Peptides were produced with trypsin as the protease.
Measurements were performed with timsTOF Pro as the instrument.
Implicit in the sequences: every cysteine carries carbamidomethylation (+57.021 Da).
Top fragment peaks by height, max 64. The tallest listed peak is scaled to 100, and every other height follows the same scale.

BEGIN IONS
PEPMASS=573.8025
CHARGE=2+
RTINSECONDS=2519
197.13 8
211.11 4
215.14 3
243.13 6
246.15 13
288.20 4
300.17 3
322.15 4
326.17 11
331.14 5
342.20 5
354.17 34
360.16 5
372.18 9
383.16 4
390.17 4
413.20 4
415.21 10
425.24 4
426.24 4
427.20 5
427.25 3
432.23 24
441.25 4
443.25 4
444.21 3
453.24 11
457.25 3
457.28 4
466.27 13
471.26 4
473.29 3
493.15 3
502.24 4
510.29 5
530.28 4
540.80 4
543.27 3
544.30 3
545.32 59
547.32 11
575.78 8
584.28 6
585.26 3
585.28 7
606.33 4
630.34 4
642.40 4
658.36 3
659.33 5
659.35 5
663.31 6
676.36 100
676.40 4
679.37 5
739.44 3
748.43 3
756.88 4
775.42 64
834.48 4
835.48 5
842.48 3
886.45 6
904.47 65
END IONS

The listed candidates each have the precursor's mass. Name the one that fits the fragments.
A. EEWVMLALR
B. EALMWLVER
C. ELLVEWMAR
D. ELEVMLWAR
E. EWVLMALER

D - ELEVMLWAR. How many b and y ions match? 1 for A, 0 for B, 2 for C, 7 for D and 1 for E.

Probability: 99%
What each peak is: y2 = 246.15; y3 = 432.23; y4 = 545.32; y5 = 676.36; y6 = 775.42; y7 = 904.47; b3 = 372.18; y3-NH3 = 415.21; y5-NH3 = 659.33; y7-H2O = 886.45; b3-H2O = 354.17; b4-H2O = 453.24; b5-H2O = 584.28; a2 = 215.14; internal LW = 300.17; internal EVM = 360.16